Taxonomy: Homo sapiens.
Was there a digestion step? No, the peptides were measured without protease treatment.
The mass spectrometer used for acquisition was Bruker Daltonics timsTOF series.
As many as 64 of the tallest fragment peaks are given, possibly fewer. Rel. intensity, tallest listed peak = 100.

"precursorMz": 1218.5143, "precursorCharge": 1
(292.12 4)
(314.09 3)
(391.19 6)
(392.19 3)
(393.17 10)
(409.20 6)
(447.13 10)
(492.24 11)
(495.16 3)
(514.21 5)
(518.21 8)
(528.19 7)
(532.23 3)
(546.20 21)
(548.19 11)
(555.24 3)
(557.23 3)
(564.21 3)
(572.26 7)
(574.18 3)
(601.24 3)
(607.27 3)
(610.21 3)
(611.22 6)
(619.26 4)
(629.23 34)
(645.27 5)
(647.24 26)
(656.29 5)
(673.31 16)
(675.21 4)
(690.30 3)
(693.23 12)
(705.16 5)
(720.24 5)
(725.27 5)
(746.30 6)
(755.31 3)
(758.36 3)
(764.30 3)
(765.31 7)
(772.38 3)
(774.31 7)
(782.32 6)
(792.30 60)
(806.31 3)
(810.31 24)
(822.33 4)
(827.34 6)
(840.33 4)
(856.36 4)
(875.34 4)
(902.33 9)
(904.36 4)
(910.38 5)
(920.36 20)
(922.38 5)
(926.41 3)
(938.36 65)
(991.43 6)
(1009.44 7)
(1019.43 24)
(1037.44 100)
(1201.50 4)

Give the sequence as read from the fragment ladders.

With m/z 1218.5143 and charge 1+, the precursor has a neutral mass of 1217.507 Da.

y ladder, read from the C-terminal end, beginning with water plus a proton (19.018):
y? 409.20: +390.18 = a stretch that the mass alone does not identify
y? 572.26: +163.06 = Y
y? 673.31: +101.05 = T
y? 772.38: +99.07 = V
Difference between MH+ and the last y ion: 446.13 = a stretch that the mass alone does not identify

b-ion series, N-terminus onward, starting at 1.007 (a proton):
b? 447.13: +446.12 = a stretch that the mass alone does not identify
b? 546.20: +99.07 = V
b? 647.24: +101.04 = T
b? 810.31: +163.07 = Y
b? 938.36: +128.05 = Q
b? 1037.44: +99.08 = V
MH+ less water exceeds the last b ion by 163.06, corresponding to Y

Putting the steps together: {446.12}VTYQVY. This is not a full sequence.

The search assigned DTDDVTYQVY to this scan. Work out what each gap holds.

- DTDD: calculated 446.129, observed 446.12
The whole peptide comes to 1217.509 Da, against 1217.507 measured.

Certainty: firm
Labelled peaks:
292.12,int. YQ
391.19,y3-18
392.19,y3-18 M+1
393.17,int. TYQ
409.20,y3
447.13,b4
492.24,int. VTYQ
518.21,a5
528.19,b5-18
546.20,b5
572.26,y4
619.26,a6
629.23,b6-18
647.24,b6
656.29,y5-17
673.31,y5
772.38,y6
782.32,a7
792.30,b7-18
810.31,b7
920.36,b8-18
938.36,b8
1009.44,a9
1019.43,b9-18
1037.44,b9